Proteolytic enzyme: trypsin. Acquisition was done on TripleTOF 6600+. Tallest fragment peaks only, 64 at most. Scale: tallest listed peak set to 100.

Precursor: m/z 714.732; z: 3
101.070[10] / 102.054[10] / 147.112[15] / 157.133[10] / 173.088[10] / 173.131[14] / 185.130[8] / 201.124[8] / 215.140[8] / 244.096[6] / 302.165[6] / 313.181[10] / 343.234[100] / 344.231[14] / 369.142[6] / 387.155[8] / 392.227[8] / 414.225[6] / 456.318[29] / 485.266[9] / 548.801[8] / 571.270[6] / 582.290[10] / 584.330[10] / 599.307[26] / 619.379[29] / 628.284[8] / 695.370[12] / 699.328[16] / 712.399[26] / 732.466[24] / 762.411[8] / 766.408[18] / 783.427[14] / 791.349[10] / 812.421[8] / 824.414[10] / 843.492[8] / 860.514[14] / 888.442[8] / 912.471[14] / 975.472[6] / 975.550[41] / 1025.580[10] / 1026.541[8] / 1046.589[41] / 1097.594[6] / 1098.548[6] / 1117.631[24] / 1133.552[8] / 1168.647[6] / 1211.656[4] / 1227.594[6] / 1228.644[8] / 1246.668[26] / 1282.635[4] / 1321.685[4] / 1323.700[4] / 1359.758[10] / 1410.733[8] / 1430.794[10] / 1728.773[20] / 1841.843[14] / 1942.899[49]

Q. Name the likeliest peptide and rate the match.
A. AIQTANIALEAADQLYIPVK - 99%

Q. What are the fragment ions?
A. 343.234 (y3); 975.550 (y8); 1046.589 (y9); 619.379 (y5); 456.318 (y4); 712.399 (b7); 599.307 (b6); 1246.668 (y11); 1117.631 (y10); 732.466 (y6); 766.408 (b8-NH3); 147.112 (y1); 783.427 (b8); 860.514 (y7); 695.370 (b7-NH3); 582.290 (b6-NH3); 1430.794 (y13); 101.070 (imm(Q)); 102.054 (imm(E)); 157.133 (a2); 1025.580 (b10); 1359.758 (y12); 485.266 (b5); 843.492 (y7-NH3); 185.130 (b2); 1228.644 (y11-H2O); 1410.733 (b14)

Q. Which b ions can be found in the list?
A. b2, b5, b6, b7, b8, b10 and b14.